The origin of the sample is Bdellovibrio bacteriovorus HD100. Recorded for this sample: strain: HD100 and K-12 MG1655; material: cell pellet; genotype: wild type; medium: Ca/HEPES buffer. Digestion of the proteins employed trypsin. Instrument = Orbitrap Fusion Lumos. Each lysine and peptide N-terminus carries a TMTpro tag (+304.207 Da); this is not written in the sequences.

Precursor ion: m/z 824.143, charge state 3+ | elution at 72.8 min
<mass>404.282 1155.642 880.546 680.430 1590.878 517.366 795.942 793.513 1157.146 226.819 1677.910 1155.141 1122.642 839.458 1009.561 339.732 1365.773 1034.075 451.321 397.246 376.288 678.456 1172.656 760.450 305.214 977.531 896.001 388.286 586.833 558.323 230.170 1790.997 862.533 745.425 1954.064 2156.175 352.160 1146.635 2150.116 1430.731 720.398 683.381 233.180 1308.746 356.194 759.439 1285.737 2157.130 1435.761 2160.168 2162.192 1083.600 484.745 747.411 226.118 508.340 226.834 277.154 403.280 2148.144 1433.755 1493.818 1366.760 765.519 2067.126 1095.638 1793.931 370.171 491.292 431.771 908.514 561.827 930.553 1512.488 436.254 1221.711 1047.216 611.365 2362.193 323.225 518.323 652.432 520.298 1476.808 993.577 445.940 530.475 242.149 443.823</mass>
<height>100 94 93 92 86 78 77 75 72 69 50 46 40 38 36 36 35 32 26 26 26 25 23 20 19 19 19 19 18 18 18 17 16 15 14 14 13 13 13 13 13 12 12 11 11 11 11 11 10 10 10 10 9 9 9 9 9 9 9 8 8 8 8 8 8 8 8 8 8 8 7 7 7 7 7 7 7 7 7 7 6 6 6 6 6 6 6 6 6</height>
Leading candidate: VIYLSPQGSVLTDDKAR
Confidence: 99%
Chemical formula: C98[13C]14H186N24[15N]4O33; Theoretical neutral mass: 2469.4088 Da; Backbone bonds with an ion: 14 of 16; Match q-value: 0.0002; Taxon: Bdellovibrio bacteriovorus; Order taken from the database: K15-R17
Peak annotations: 226.118 internal PQ, 277.154 internal IY, 305.214 tag ion, 339.732 y3²⁺, 370.171 internal SPQG, 376.288 a1, 397.246 y4²⁺, 404.282 b1, 517.366 b2, 561.827 y7²⁺, 611.365 y8²⁺, 652.432 a3, 678.456 y3, 680.430 b3, 683.381 y10²⁺, 747.411 y11²⁺, 765.519 a4, 793.513 b4, 795.942 y12²⁺, 839.458 y13²⁺, 862.533 b5-H2O, 880.546 b5, 896.001 y14²⁺, 908.514 y5, 977.531 y15²⁺, 1009.561 y6, 1034.075 y16²⁺, 1122.642 y7, 1221.711 y8, 1308.746 y9, 1365.773 y10, 1476.808 y11-NH3, 1493.818 y11, 1590.878 y12, 1790.997 y14, 1954.064 y15, 2067.126 y16